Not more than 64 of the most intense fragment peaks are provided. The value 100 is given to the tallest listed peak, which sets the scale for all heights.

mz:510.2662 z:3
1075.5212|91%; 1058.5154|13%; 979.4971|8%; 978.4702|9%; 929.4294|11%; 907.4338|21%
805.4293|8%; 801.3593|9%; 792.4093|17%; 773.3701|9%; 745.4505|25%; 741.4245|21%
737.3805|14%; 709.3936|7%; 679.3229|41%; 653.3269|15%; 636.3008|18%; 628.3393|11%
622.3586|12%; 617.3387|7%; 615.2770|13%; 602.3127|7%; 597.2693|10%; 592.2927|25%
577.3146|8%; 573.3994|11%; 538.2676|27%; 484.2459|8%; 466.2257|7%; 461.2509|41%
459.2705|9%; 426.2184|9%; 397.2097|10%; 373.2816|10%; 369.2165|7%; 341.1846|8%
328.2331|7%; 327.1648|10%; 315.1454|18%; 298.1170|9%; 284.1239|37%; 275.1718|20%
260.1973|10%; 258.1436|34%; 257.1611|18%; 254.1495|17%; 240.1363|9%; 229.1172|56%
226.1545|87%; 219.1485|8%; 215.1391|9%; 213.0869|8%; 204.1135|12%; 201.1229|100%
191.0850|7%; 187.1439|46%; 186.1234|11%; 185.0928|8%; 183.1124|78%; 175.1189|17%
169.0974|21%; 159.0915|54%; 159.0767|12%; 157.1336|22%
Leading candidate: LDPKPADLSMWQK
Probability: 99%
Modified residues: none; Chemical formula: C69H109N17O20S; Precursor error: +0.8 ppm; Intensity explained: 60%; Cleavages seen: 10 of 12; Protein: CTP synthase (pyrG, Q1LPI8); Protein positions: 270-282; Species: Cupriavidus metallidurans; Measured neutral mass: 1527.777 Da; Residues whose order the peaks leave open: L1-D2, Q12-K13
Assigned peaks:
201.1229 → a2
1075.5212 → y9
226.1545 → int PK
229.1172 → b2
159.0915 → Imm-W
679.3229 → y5
461.2509 → y3
284.1239 → int PAD
258.1436 → y2-NH3
538.2676 → y9^2+
592.2927 → y4
169.0974 → int PA
907.4338 → y7
275.1718 → y2
315.1454 → int WQ
257.1611 → y2-H2O
792.4093 → y6
737.3805 → b7
615.2770 → int PADLSM
622.3586 → b6
397.2097 → int PADL
978.4702 → y8
185.0928 → int DP-CO
213.0869 → int DP
341.1846 → int DPK
602.3127 → y10^2+

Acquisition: The biological material was derived from Cupriavidus metallidurans CH34. Recorded for this sample: medium: Tris-buffered mineral salt medium with sodium gluconate. The digesting enzyme was trypsin. Tandem mass spectra were obtained on Orbitrap Exploris 480 by means of HCD fragmentation.